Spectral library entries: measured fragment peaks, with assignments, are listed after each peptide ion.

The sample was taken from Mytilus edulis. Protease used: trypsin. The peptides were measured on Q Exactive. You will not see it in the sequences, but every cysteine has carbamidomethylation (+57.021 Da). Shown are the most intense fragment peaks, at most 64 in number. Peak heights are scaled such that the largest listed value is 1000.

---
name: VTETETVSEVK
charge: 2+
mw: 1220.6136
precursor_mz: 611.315
peaks:
  86.10: 245
  87.06: 55
  88.04: 92
  101.07: 103
  102.05: 292  # Imm-E
  110.07: 223
  115.09: 87
  120.08: 177
  128.11: 294
  129.10: 667  # y1-H2O
  130.09: 139  # y1-NH3
  136.08: 190
  147.11: 364  # y1
  155.12: 92
  173.13: 499  # a2
  175.12: 236
  183.11: 364  # b2-H2O
  185.06: 84
  185.09: 132
  193.10: 427
  201.12: 275  # b2
  203.10: 278
  213.09: 183
  217.08: 95
  226.15: 201
  230.08: 143
  230.10: 143
  231.10: 270
  233.16: 127
  239.09: 97
  244.16: 1000
  246.18: 226  # y2
  258.09: 109
  285.01: 104
  304.16: 114
  312.15: 140  # b3-H2O
  314.13: 99
  340.16: 601
  355.07: 240
  356.07: 309
  368.16: 93
  391.23: 130
  462.25: 344  # y4
  520.23: 197
  542.24: 110  # b5-H2O
  561.32: 167  # y5
  583.37: 96
  587.31: 56
  619.30: 251
  620.30: 275
  662.37: 292  # y6
  733.39: 109
  791.41: 249  # y7
  859.42: 93
  892.46: 506  # y8
  901.47: 242
  904.45: 125
  965.46: 107
  991.49: 266
  1003.49: 113  # y9-H2O
  1021.50: 434  # y9
  1061.50: 204
  1122.55: 230  # y10
  1125.49: 98
Confidence in the match: very high, 99%

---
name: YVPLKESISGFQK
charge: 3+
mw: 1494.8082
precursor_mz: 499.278
peaks:
  119.05: 49
  120.08: 99  # Imm-F
  129.10: 346  # y1-H2O
  130.09: 43  # y1-NH3
  136.08: 1000  # Imm-Y
  147.11: 52  # y1
  177.10: 17
  183.15: 255  # PL-CO internal
  190.12: 48
  211.14: 68  # PL internal
  235.14: 625  # a2
  239.15: 15
  240.13: 65  # y4++
  242.19: 37  # LK internal
  257.16: 46  # y2-H2O
  258.14: 102  # y2-NH3
  263.14: 69  # b2
  275.17: 50  # y2
  276.13: 29  # FQ internal
  292.13: 21  # SGF internal
  309.15: 15
  311.70: 30
  320.70: 79
  339.24: 30  # PLK internal
  371.23: 17  # LKE internal
  399.22: 18
  420.19: 22  # SGFQ internal
  422.24: 31  # y3
  466.26: 17
  468.28: 49  # PLKE internal
  479.26: 70  # y4
  503.77: 16  # y9-NH3++
  512.28: 95  # y9++
  543.35: 18
  549.27: 17  # y5-NH3
  555.31: 30  # PLKES internal
  566.29: 186  # y5
  568.82: 29  # y10++
  608.34: 16  # y11-H2O++
  617.34: 93  # y11++
  662.34: 18
  668.40: 19  # PLKESI internal
  679.38: 38  # y6
  749.38: 40  # y7-NH3
  766.41: 148  # y7
  812.45: 19
  877.44: 57  # y8-H2O
  878.43: 43
  895.45: 213  # y8
  959.52: 29
  1005.54: 18  # y9-H2O
  1006.52: 21  # y9-NH3
  1023.54: 193  # y9
  1087.57: 15
  1136.62: 55  # y10
Confidence in the match: very high, 99%

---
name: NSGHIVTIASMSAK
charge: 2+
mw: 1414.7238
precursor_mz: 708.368
peaks:
  104.05: 104  # Imm-M
  110.07: 698  # Imm-H
  120.08: 107
  129.10: 676  # y1-H2O
  130.09: 343  # y1-NH3
  133.04: 152
  136.08: 405
  147.11: 416  # y1
  159.08: 92  # AS internal
  167.09: 82  # GH-CO internal
  175.12: 929
  195.09: 266  # GH internal
  202.08: 108  # b2
  215.14: 75  # TI internal
  218.15: 301  # y2
  223.16: 258  # HI-CO internal
  228.13: 76
  251.15: 114  # HI internal
  255.15: 86
  258.09: 109
  272.16: 100
  282.12: 110  # SGH internal
  285.13: 150
  303.14: 495
  305.18: 154  # y3
  308.17: 111  # GHI internal
  320.17: 259
  327.11: 118
  343.62: 76
  345.12: 268
  368.17: 363  # a4
  379.13: 108  # b4-NH3
  396.16: 767  # b4
  398.15: 272
  416.16: 122
  430.23: 74
  435.01: 79
  481.25: 231
  509.25: 471  # b5
  523.26: 114  # y5
  548.78: 473
  579.32: 288  # y11++
  588.25: 86
  594.29: 160  # y6
  608.31: 148  # b6
  690.35: 96  # y7-NH3
  691.35: 272  # b7-H2O
  699.86: 102  # prec-NH3++
  700.36: 141  # prec-NH3++ isotope
  785.32: 368
  804.42: 103
  808.43: 571  # y8
  886.37: 1000
  893.48: 110  # b9
  907.49: 931  # y9
  980.51: 113  # b10
  999.45: 486
  1012.99: 81
  1020.57: 522  # y10
  1070.48: 286
  1096.56: 696
  1145.55: 101
  1157.51: 128
  1254.56: 100
Confidence in the match: very high, 99%

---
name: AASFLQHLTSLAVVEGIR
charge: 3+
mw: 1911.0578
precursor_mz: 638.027
peaks:
  143.08: 198  # b2
  143.12: 95  # AV-CO internal
  147.11: 68
  158.09: 76  # y1-NH3
  171.11: 64  # AV internal
  173.13: 60  # SL-CO internal
  175.12: 209  # y1
  191.12: 679
  201.12: 82  # SL internal
  207.11: 148  # SF-CO internal
  212.10: 62  # b3-H2O
  219.11: 471
  223.15: 66  # HL-CO internal
  226.15: 72
  230.11: 75  # b3
  235.11: 117  # SF internal
  244.17: 470
  249.10: 78
  251.15: 116  # HL internal
  276.13: 97
  286.14: 65  # VEG internal
  321.16: 71
  328.20: 78  # y3-NH3
  345.22: 493  # y3
  347.17: 67
  379.21: 91  # LQH internal
  391.24: 94
  448.25: 203
  456.25: 63  # y4-H2O
  457.24: 88  # y4-NH3
  474.27: 538  # y4
  520.27: 71  # b10-NH3++
  547.32: 64
  573.33: 1000  # y5
  585.31: 69  # b11++
  613.31: 116
  634.35: 170
  672.40: 795  # y6
  726.40: 114
  743.44: 822  # y7
  755.38: 130  # b7
  781.42: 304
  809.43: 63
  856.53: 160  # y8
  868.47: 166  # b8
  878.45: 60
  885.50: 56  # y16++
  886.01: 68  # y16++ isotope
  896.45: 68
  928.49: 94
  929.49: 111
  943.56: 321  # y9
  969.52: 87  # b9
  985.51: 290
  1020.53: 92
  1027.57: 57  # y10-NH3
  1038.53: 174  # b10-H2O
  1044.60: 551  # y10
  1056.55: 455  # b10
  1098.59: 57
  1151.61: 101  # b11-H2O
  1157.69: 271  # y11
  1240.66: 123  # b12
  1294.74: 165  # y12
Confidence in the match: very high, 99%